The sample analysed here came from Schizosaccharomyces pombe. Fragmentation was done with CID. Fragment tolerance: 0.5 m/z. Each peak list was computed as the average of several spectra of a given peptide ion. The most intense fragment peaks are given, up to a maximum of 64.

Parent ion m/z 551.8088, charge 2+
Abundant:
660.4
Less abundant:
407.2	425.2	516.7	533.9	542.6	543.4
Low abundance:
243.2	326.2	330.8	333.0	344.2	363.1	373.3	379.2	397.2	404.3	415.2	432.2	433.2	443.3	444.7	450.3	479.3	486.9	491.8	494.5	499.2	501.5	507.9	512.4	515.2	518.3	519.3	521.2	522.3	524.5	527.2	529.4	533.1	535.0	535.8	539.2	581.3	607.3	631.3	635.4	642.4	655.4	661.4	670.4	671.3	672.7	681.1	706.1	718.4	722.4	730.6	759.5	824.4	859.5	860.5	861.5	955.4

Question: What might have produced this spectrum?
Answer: ELTVPLSSTR, very strong, 99%

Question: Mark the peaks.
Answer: 326.2 [b3-H2O], 363.1 [y3], 425.2 [b4-H2O], 432.2 [y4-H2O], 443.3 [b4], 450.3 [y4], 542.6 [precursor-H2O 2+], 660.4 [y6], 661.4 [y6 iso1], 759.5 [y7], 860.5 [y8], 861.5 [y8 iso1]

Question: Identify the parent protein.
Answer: Uncharacterized protein PYUK71.03c (SPAPYUK71.03c, Q9UT00), residues 810 to 819.

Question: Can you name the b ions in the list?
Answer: b4.

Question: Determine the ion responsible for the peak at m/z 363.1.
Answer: At m/z 363.1: y3, corresponding to the last 3 residues (STR), charge 1+.